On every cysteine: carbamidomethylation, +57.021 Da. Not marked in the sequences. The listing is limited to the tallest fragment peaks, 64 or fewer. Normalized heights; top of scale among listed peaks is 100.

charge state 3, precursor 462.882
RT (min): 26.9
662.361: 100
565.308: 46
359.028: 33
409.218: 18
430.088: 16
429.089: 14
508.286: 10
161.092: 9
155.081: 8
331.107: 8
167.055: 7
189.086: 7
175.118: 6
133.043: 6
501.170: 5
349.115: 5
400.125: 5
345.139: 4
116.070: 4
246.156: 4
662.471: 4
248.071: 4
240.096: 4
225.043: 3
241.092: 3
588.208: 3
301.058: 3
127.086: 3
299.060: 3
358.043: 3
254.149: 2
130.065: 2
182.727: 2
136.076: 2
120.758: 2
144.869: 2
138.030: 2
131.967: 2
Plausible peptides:
1. STCSTSTPGVYAR, probability 0.99
Mods: only the fixed ones | Monoisotopic mass: 1385.6245 Da | Intensity explained: 66% | Cleavages seen: 8 of 12 | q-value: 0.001 | Termini: one end was not made by the enzyme | Order not fixed by the main ion series: S1-T2, S4-T7
Assigned peaks: 127.086 (internal PG-CO), 133.043 (Imm-C(cam)), 136.076 (Imm-Y), 155.081 (internal PG), 161.092 (a2), 175.118 (y1), 189.086 (b2), 246.156 (y2), 248.071 (internal CS), 254.149 (internal PGV), 331.107 (b3-H2O), 349.115 (b3), 409.218 (y3), 508.286 (y4), 565.308 (y5), 662.361 (y6)

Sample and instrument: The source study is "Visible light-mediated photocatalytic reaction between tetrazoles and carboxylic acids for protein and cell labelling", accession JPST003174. Protease for the digest: trypsin. Fragmented by HCD.